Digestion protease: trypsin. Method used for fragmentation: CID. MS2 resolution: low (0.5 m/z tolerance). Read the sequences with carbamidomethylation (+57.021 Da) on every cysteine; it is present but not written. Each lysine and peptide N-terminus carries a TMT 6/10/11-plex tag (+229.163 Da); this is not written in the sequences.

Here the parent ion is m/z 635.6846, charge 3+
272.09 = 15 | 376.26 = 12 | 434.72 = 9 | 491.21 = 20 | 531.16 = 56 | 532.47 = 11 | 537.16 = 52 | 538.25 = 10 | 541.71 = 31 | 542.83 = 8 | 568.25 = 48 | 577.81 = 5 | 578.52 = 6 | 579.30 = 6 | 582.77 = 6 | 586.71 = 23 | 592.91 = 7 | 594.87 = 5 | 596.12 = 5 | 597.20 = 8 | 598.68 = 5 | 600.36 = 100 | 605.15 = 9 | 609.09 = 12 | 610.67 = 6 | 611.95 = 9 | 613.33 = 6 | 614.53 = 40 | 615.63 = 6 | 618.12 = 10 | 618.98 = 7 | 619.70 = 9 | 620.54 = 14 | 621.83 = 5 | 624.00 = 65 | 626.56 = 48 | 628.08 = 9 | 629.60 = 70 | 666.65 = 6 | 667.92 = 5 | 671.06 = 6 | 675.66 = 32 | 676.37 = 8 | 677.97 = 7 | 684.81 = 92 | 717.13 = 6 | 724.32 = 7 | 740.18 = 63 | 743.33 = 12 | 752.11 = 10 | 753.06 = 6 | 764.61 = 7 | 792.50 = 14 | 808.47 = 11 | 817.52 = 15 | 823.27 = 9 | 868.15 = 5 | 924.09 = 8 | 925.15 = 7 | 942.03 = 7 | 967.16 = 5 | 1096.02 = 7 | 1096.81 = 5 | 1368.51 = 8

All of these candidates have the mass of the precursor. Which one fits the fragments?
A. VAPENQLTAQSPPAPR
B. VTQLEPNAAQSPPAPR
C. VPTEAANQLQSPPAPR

Option A: VAPENQLTAQSPPAPR. The counts of b and y ions that match are 11 for A, 9 for B and 7 for C.

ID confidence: firm
Marked peaks:
m/z 272.09: y2+
m/z 434.72: b6++
m/z 491.21: b7++
m/z 537.16: y5+
m/z 538.25: y5+ isotope
m/z 541.71: b8++
m/z 568.25: b9-H2O++
m/z 624.00: y6+
m/z 629.60: p-H2O+++
m/z 675.66: b11-H2O++
m/z 684.81: b11++
m/z 724.32: b12-H2O++
m/z 740.18: b5+
m/z 752.11: y7+
m/z 753.06: y7+ isotope
m/z 808.47: b14-H2O++
m/z 817.52: b14++
m/z 823.27: y8+
m/z 868.15: b6+
m/z 1368.51: b11+